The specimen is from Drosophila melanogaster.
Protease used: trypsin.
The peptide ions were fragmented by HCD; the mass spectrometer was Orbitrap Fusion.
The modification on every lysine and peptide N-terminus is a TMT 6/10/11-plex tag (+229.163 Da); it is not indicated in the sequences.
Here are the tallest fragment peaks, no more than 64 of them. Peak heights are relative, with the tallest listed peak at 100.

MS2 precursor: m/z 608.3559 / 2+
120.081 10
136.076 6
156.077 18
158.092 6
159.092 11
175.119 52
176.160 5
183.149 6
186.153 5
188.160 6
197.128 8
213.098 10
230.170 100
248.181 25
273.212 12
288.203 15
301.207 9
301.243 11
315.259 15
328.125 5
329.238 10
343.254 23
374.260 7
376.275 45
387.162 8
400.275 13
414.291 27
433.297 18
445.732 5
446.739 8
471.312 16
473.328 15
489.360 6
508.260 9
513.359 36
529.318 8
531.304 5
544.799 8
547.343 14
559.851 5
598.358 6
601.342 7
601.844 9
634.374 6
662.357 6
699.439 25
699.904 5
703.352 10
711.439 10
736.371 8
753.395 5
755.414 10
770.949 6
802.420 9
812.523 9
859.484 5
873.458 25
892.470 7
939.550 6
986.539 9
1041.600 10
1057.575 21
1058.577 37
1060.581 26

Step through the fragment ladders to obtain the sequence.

Precursor at m/z 608.3559 and 2+, hence neutral mass 1214.697 Da.

The y series is read from the C-terminus and starts from water plus a proton (19.018):
y1 175.119: +156.101 = R
y? 703.352: +528.233 = an open gap
y? 802.420: +99.068 = V
y? 873.458: +71.038 = A
Interval from the last y ion to the full peptide (MH+): 342.25 = L/I with the terminal +229.16

In the b series, reading runs from the N-terminus and begins at a proton (1.007):
b1 343.254: +342.247 = L/I with the terminal +229.16
b2 414.291: +71.037 = A
b3 513.359: +99.068 = V
b4 699.439: +186.080 = W
b5 812.523: +113.084 = L/I
b7 1041.600: +229.077 = possibly D + N (order not shown)
Going from the last b ion to the whole peptide (MH+ minus water): 156.09 = R

These steps get as far as LAVWL{229.077}R, leaving the gaps open. Each L may be isoleucine.

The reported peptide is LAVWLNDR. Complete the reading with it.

- ND: calculated 229.070, observed 229.077
Calculated mass 1214.697 Da; observed 1214.697 Da.

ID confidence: 99%
Assignments:
158.092: y(1)-NH3
159.092: W immonium
175.119: y(1)
230.170: cleaved tag
315.259: a(1)
343.254: b(1)
387.162: y(3)-NH3
414.291: b(2)
513.359: b(3)
699.439: b(4)
703.352: y(5)
802.420: y(6)
812.523: b(5)
873.458: y(7)
1041.600: b(7)